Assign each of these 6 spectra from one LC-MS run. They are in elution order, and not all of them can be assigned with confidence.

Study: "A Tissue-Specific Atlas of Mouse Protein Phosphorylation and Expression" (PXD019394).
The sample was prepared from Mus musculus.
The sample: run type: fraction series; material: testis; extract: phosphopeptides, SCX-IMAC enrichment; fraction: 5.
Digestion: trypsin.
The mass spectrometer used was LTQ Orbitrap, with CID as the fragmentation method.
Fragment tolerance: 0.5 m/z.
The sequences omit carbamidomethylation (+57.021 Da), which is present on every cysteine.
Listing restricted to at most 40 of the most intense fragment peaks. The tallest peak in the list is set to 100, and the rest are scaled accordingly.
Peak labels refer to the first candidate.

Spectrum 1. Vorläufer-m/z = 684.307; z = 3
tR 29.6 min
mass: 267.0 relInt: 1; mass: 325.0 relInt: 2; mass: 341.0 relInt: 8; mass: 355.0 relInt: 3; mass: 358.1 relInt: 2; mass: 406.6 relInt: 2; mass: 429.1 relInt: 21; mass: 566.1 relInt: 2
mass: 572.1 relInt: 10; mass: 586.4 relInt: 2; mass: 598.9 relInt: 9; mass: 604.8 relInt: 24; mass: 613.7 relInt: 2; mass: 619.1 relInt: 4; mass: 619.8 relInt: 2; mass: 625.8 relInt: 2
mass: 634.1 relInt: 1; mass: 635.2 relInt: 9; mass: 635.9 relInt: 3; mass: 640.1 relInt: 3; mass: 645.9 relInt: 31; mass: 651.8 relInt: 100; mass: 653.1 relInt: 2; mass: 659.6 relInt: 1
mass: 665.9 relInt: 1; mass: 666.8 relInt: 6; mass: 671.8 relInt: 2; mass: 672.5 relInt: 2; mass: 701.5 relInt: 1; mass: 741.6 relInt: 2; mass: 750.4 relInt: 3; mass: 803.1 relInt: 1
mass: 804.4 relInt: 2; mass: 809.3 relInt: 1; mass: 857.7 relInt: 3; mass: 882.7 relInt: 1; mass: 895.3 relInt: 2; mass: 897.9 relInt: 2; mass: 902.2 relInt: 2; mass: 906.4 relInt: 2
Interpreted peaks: y11++ 666.8, y12++ 750.4, y15++ 906.4, y15+++ 604.8, b10-H3PO4++ or y15-H3PO4+++ 572.1, p-H3PO4+++ 651.8
Putative peptide: (pyro)-QQPSQS(ph)PRTS(ph)PNRLSPK 60%; (pyro)-QQPSQS(ph)PRTSPNRLS(ph)PK 20%; (pyro)-QQPSQS(ph)PRT(ph)SPNRLSPK 5%; something unlisted 15%

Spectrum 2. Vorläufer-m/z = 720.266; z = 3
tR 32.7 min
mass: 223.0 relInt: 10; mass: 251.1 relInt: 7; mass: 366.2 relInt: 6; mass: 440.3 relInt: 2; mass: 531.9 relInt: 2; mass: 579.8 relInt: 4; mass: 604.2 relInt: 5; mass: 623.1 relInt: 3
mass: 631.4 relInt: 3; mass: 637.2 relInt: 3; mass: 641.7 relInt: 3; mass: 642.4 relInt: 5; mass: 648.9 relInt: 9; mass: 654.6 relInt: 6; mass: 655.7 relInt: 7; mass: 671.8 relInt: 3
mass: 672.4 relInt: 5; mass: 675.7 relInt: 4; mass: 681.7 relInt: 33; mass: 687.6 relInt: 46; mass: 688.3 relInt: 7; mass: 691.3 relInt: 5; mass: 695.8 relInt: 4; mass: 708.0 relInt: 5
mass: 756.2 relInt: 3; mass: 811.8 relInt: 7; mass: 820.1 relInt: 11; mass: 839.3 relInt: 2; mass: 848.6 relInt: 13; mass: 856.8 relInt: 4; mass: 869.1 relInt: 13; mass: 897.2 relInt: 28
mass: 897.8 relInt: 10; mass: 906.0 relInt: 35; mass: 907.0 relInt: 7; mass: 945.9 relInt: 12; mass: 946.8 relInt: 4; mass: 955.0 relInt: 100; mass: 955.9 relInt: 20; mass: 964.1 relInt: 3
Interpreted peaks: y4 637.2, y6 839.3, y11++ 655.7, y15++ 869.1, y16++ 897.2, y17++ 955.0, b2 251.1, b3 366.2, y12-H3PO4++ 642.4, y16-H3PO4++ 848.6, y17-H3PO4++ 906.0, y17-H2O++ 945.9, a2 223.0, y15-H3PO4++ or y14++ 820.1, p-H3PO4+++ 687.6
Putative peptide: SYDGPEEADADGLSDKS(ph)S(ph)R 55%; SYDGPEEADADGLS(ph)DKSS(ph)R 20%; SYDGPEEADADGLS(ph)DKS(ph)SR 20%

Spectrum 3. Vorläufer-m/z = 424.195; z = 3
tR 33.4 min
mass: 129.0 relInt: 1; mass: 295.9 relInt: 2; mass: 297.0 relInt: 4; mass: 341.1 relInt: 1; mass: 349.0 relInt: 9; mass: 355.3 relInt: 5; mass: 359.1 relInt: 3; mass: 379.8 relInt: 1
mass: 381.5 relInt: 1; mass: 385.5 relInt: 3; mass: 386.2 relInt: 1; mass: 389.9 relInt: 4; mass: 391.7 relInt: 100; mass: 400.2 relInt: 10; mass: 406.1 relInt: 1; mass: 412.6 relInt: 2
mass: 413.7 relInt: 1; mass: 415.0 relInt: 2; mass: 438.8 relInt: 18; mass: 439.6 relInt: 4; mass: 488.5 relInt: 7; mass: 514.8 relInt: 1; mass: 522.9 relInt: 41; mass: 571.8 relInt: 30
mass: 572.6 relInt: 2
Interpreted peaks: y6++ 355.3, y7++ 438.8, y8++ 488.5, y9++ 571.8, b3 295.9, y7-H3PO4++ 389.9, y9-H3PO4++ 522.9, y9-H3PO4+++ 349.0, b4-H3PO4 297.0, p-H3PO4+++ 391.7
Putative peptide: GAS(ph)VS(ph)PARIPR 99%

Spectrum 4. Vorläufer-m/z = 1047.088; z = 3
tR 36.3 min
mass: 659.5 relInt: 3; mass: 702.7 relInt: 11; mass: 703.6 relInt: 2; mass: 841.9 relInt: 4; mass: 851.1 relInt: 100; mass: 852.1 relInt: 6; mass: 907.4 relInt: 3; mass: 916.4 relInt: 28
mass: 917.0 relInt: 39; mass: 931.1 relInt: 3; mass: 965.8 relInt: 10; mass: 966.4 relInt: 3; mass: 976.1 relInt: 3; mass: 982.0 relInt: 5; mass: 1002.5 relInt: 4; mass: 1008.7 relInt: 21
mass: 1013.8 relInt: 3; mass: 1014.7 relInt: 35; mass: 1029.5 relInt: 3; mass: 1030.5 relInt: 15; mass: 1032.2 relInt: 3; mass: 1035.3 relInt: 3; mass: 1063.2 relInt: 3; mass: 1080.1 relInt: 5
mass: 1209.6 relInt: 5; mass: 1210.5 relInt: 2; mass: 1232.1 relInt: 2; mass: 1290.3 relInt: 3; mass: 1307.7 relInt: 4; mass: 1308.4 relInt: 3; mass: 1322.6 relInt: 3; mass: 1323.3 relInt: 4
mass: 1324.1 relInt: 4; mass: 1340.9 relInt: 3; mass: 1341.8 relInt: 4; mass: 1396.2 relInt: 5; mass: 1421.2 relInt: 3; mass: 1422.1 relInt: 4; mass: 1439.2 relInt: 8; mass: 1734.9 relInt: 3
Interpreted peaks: y11++ 659.5, y12++ 702.7, y15++ 851.1, y16++ 916.4, y17++ 965.8, y18++ 1030.5, b12 1439.2, y15-H2O++ 841.9, y16-H2O++ 907.4, b9-NH3 1063.2, b11-H2O 1290.3, b18-H2O++ 1029.5, b23-H2O++ 1324.1, p-H3PO4+++ 1014.7
Putative peptide: NTS(ph)SDNS(ph)DVEVMPAQSPREDEESSIQK 15%; NTSS(ph)DNS(ph)DVEVMPAQSPREDEESSIQK 15%; NTS(ph)S(ph)DNSDVEVMPAQSPREDEESSIQK 10%; NT(ph)SSDNS(ph)DVEVMPAQSPREDEESSIQK 5%; something unlisted 55%

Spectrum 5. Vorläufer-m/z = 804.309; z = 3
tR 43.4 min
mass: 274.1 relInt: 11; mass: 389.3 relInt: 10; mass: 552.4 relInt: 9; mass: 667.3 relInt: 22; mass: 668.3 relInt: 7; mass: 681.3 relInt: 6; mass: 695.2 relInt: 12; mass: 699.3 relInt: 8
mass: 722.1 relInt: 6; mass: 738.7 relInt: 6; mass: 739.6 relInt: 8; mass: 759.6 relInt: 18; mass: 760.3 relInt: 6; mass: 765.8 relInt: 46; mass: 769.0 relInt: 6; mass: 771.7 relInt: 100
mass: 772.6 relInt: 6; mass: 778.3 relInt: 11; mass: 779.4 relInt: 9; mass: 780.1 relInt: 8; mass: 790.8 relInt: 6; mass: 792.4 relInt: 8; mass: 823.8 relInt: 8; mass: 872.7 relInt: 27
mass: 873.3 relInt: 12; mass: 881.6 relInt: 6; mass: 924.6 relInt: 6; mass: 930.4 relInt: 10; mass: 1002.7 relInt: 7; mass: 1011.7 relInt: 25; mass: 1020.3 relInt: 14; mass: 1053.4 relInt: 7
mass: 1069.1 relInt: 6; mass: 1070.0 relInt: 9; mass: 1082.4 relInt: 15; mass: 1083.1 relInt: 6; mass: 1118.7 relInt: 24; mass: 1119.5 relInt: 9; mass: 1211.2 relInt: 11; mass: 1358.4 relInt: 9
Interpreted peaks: y2 274.1, y3 389.3, y5 667.3, y8 1053.4, b10 1211.2, b11 1358.4, b15++ 930.4, b16++ 1011.7, b18++ 1118.7, y6-H2O 778.3, b6-H3PO4 681.3, b12-H3PO4++ 695.2, b14-H3PO4++ 823.8, b17-H3PO4++ 1020.3, y4 or b5-H3PO4 552.4, y12++ or b13-H3PO4++ 759.6, b14++ or y14-H2O++ 872.7, p-H3PO4+++ 771.7, y5 M+1 668.3
Putative peptide: T(ph)PEELEDDSDFEQEDYDVR 80%; TPEELEDDS(ph)DFEQEDYDVR 20%

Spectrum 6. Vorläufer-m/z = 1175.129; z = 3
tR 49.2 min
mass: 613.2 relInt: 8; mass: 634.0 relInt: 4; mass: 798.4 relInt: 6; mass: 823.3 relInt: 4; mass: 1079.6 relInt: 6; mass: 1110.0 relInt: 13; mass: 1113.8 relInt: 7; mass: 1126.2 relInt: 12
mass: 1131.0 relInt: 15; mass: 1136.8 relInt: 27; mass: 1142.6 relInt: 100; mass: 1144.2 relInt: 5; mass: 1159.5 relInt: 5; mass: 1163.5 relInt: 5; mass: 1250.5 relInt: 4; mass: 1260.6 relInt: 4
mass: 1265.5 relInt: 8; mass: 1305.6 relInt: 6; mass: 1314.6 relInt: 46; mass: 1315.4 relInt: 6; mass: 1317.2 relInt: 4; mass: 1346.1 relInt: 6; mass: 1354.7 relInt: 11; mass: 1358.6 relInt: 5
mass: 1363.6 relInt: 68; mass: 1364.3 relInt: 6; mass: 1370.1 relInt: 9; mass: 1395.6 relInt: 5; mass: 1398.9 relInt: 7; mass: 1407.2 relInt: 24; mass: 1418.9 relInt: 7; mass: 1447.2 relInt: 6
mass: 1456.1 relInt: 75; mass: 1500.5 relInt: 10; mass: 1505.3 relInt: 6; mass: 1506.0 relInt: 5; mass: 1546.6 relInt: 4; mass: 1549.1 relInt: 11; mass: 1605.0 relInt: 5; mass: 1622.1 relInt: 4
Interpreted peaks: y11 1260.6, y21++ 1250.5, y23++ 1363.6, y25++ 1456.1, y27++ 1549.1, b6 613.2, b8 798.4, y14-H3PO4 1546.6, y20-H3PO4++ 1136.8, y23-H2O++ 1354.7, y25-H3PO4++ 1407.2, y25-H2O++ 1447.2, y27-H3PO4++ 1500.5, b13-NH3 1395.6, y23-H3PO4++ or y22++ 1314.6, p-H3PO4+++ 1142.6
Putative peptide: IALESVGQPEEQMES(ph)GNCS(ph)GGDDDWTHLSSK 20%; IALESVGQPEEQMES(ph)GNCSGGDDDWTHLSS(ph)K 15%; IALESVGQPEEQMES(ph)GNCSGGDDDWTHLS(ph)SK 15%; IALESVGQPEEQMESGNCS(ph)GGDDDWTHLSS(ph)K 10%; something unlisted 40%